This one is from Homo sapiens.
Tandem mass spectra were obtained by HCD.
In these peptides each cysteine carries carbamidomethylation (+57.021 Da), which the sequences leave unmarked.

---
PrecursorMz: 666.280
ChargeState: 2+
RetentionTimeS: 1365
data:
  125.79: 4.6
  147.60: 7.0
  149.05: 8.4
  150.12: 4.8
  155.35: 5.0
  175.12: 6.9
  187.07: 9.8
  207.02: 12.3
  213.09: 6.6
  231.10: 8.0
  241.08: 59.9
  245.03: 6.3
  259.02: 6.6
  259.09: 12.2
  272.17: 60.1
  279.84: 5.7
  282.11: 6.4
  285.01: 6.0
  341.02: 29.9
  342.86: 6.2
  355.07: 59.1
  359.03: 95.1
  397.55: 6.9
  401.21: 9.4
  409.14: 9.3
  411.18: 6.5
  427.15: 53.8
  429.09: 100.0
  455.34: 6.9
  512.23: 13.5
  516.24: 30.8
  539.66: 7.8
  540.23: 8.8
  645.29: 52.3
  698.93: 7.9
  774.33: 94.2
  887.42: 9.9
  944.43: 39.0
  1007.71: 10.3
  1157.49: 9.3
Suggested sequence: EEEGLEEDEPR
ID confidence: fairly confident
Calculated mass: 1330.5525 Da; Source protein: Sarcoplasmic reticulum histidine-rich calcium-binding protein (HRC, P23327); Location: 573-583; Organism: Homo sapiens; Measured neutral mass: 1330.545 Da; Order not shown by the fragments: none
Peaks accounted for:
175.12  y1
272.17  y2
401.21  y3
516.24  y4
645.29  y5
774.33  y6
887.42  y7
944.43  y8
259.09  b2
241.08  b2-H2O
427.15  b4-H2O
540.23  b5-H2O
231.10  a2
187.07  internal-EG